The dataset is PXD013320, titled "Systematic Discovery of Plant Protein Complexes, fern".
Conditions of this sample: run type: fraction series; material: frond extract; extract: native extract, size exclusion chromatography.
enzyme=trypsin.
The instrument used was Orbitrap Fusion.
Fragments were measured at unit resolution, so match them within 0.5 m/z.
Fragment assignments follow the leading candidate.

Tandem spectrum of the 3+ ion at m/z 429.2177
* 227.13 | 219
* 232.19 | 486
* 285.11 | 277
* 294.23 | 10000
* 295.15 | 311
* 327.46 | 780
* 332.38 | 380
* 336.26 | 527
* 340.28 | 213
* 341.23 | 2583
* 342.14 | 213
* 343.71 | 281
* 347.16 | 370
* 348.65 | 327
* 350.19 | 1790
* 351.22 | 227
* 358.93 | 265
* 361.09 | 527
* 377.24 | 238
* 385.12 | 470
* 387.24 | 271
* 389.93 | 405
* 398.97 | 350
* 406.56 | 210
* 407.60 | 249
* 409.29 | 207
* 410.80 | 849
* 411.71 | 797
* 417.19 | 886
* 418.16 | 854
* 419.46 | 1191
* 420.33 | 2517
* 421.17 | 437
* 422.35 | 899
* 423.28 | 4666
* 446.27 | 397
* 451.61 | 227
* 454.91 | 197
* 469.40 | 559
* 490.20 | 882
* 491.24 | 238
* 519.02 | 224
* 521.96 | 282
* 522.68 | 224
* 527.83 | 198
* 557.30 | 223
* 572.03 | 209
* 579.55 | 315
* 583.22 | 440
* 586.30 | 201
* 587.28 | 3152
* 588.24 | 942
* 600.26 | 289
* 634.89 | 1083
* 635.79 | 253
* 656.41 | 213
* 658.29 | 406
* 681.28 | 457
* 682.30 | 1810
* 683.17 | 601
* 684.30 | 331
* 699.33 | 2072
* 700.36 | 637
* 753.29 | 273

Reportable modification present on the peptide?
Negative.

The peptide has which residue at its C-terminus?
It is arginine (R).

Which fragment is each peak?
- 294.23: y5(2+)
- 423.28: precursor-18(3+)
- 587.28: y5
- 341.23: b6-18(2+)
- 699.33: b6
- 682.30: b6-17
- 350.19: b6(2+)
- 588.24: y5 M+1
- 490.20: y4
- 700.36: b6 M+1
- 683.17: b6-17 M+1
- 361.09: y3
- 232.19: y2
- 600.26: b5
- 491.24: y4 M+1

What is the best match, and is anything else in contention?
QDKIDVPEEGR (99%)

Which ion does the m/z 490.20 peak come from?
At m/z 490.20 the ion is y4, which denotes the last 4 residues (EEGR), charge 1+.

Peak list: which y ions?
y2, y3, y4 and y5.